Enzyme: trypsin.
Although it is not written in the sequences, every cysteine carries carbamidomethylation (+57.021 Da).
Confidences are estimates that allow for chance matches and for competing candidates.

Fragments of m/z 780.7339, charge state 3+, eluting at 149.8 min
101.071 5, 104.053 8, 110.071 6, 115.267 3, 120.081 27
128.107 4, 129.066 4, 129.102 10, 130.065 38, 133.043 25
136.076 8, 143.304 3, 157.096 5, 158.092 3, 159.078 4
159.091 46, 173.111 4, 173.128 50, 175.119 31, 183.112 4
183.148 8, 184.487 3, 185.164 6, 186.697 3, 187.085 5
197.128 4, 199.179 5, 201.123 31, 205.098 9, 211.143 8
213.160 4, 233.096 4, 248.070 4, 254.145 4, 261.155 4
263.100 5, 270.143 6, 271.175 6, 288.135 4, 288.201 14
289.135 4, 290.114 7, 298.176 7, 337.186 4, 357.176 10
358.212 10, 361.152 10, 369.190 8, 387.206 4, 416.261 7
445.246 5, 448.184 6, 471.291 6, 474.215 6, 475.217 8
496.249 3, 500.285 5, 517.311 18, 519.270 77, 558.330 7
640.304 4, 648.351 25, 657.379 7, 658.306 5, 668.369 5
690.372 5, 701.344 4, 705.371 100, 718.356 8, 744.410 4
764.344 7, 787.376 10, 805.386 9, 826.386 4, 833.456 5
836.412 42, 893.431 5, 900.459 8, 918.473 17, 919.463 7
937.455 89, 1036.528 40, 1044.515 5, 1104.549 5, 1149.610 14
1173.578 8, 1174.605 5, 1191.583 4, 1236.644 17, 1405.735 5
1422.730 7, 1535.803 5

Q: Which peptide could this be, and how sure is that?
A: SLCSPIFLWSLVTMGMTQLR
Conf.: 99%

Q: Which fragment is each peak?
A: 175.12 (y1) | 288.20 (y2) | 416.26 (y3) | 517.31 (y4) | 648.35 (y5) | 705.37 (y6) | 836.41 (y7) | 937.46 (y8) | 1036.53 (y9) | 1149.61 (y10) | 1236.64 (y11) | 1422.73 (y12) | 1535.80 (y13) | 201.12 (b2) | 361.15 (b3) | 448.18 (b4) | 805.39 (b7) | 918.47 (b8) | 1104.55 (b9) | 1191.58 (b10) | 158.09 (y1-NH3) | 271.18 (y2-NH3) | 500.29 (y4-NH3) | 183.11 (b2-H2O) | 640.30 (b6-H2O) | 787.38 (b7-H2O) | 900.46 (b8-H2O) | 1173.58 (b10-H2O) | 173.13 (a2) | 183.15 (internal-PI-CO) | 185.16 (internal-LV-CO) | 205.10 (internal-TM-CO) | 211.14 (internal-PI) | 213.16 (internal-LV) | 233.10 (internal-TM) | 248.07 (internal-CS) | 290.11 (internal-TMG) | 298.18 (internal-SPI) | 358.21 (internal-PIF) | 445.25 (internal-SPIF) | 657.38 (internal-PIFLW) | 744.41 (internal-PIFLWS) | 101.07 (imm. Q) | 104.05 (imm. M) | 120.08 (imm. F) | 133.04 (imm. C(cam)) | 159.09 (imm. W)

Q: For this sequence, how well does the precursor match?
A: Calculated m/z 780.7353 implies an error of -1.8 ppm.